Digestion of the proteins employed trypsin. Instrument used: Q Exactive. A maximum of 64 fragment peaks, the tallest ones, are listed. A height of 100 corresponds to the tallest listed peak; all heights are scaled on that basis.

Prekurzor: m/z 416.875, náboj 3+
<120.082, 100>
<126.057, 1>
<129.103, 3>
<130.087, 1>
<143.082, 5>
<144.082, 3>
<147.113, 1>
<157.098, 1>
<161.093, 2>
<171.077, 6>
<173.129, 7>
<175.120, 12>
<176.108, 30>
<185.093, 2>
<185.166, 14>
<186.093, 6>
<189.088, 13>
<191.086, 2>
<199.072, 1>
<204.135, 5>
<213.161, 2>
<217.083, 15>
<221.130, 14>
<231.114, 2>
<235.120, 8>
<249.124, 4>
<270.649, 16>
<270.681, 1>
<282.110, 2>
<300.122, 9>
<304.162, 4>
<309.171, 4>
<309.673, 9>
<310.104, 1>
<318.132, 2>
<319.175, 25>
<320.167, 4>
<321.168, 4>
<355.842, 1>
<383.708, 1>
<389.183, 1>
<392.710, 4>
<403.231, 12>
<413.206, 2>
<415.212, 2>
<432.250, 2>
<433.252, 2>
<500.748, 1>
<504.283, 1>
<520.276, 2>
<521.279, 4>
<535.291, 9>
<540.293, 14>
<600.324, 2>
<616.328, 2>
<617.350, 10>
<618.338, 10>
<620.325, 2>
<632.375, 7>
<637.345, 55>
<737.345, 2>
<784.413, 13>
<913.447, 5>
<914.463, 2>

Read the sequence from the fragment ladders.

The neutral mass calculated from the precursor m/z 416.875 and charge 3+ is 1247.603 Da.

y ions in order from the C-terminus, measured from water plus a proton (19.018):
y1 175.120: +156.102 = R
y2 304.162: +129.042 = E
y3 403.231: +99.069 = V
y4 540.293: +137.062 = H
y5 637.345: +97.052 = P
y6 784.413: +147.068 = F
y7 913.447: +129.034 = E
Spacing between the final y ion and MH+: 335.16 = a gap that this step does not resolve

Combined: <335.16>EFPHVER. These steps give only the mass of each gap.

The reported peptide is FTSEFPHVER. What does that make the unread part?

335.16 Da is FTS, whose residues add up to 335.148.
Total: 1247.593 Da calculated, 1247.603 Da from the precursor.

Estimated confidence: very high
Interpreted peaks: 120.082 [imm F] | 637.345 [y5] | 319.175 [y5²⁺] | 270.649 [y4²⁺] | 217.083 [int SE] | 540.293 [y4] | 221.130 [a2] | 784.413 [y6] | 189.088 [int TS] | 175.120 [y1] | 403.231 [y3] | 300.122 [int TSE-H2O] | 235.120 [int PH] | 171.077 [int TS-H2O] | 913.447 [y7] | 392.710 [y6²⁺] | 304.162 [y2] | 249.124 [b2] | 161.093 [int TS-CO] | 318.132 [int TSE] | 231.114 [b2-H2O] | 500.748 [y8²⁺] | 383.708 [y6-H2O²⁺] | 199.072 [int SE-H2O]